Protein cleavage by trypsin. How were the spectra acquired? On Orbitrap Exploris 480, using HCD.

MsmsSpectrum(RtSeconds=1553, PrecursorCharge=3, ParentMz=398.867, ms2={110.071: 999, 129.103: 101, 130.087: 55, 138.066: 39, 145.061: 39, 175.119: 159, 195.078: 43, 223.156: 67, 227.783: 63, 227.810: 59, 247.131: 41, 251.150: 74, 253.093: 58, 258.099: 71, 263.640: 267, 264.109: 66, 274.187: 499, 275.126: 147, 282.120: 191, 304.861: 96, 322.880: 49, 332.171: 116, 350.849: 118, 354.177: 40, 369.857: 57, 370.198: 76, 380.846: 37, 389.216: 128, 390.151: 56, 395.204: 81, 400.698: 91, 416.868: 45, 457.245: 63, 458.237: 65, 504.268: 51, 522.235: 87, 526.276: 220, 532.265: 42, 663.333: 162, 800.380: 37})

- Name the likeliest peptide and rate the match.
  SGHIHHHDVR, almost certain

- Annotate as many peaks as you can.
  {"110.071": "imm. H", "274.187": "y2", "263.640": "y4++", "526.276": "y4", "282.120": "b3", "663.333": "y5", "175.119": "y1", "275.126": "int HH", "389.216": "y3", "350.849": "y8+++", "332.171": "y5++", "400.698": "y6++", "395.204": "b4", "251.150": "int HI", "223.156": "int HI-CO", "264.109": "b3-H2O", "457.245": "y7++", "253.093": "int HD", "369.857": "y9+++", "390.151": "int HHD", "504.268": "a5", "532.265": "b5", "247.131": "int HH-CO", "145.061": "b2", "800.380": "y6"}